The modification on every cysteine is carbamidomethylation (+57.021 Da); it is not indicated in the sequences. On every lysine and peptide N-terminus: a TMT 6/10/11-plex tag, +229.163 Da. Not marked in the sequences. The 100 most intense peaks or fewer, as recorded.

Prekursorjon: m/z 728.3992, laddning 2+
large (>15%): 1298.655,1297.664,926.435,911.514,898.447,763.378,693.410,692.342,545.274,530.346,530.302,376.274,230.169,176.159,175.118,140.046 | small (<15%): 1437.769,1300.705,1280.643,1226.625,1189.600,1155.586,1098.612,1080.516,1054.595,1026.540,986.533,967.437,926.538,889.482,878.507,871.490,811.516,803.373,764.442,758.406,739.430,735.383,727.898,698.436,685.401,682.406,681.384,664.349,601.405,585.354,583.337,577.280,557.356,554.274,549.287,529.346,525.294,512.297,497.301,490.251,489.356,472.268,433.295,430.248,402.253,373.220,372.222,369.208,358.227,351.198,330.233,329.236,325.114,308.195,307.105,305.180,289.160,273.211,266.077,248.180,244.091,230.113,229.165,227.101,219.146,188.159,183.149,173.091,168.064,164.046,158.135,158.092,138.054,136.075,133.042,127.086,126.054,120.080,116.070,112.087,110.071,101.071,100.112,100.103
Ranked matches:
1. AEDFAYPGK (confidence 99%)
Elemental formula: C62[13C]8H104N12[15N]2O19; Mass error: +1.9 ppm; Cleavages seen: 8 of 8; Protein match: Integrin alpha-2 domain-containing protein (NEMVEDRAFT_v1g196726, A7RG71); Organism: Nematostella vectensis; Measured neutral mass: 1454.784 Da
Interpreted peaks: 120.080 imm(F); 136.075 imm(Y); 230.169 cleaved tag; 273.211 a1; 376.274 y1; 402.253 a2; 430.248 b2; 433.295 y2; 530.346 y3; 545.274 b3; 664.349 a4; 692.342 b4; 693.410 y4; 735.383 a5; 763.378 b5; 764.442 y5; 898.447 a6; 911.514 y6; 926.435 b6; 1026.540 y7; 1080.516 b8; 1155.586 y8

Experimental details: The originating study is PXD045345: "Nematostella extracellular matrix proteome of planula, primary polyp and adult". The biological material was derived from Nematostella vectensis. Conditions of this sample: material: decellularized mesoglea (extracellular matrix). Enzyme used for proteolysis: trypsin. Acquired on Q Exactive.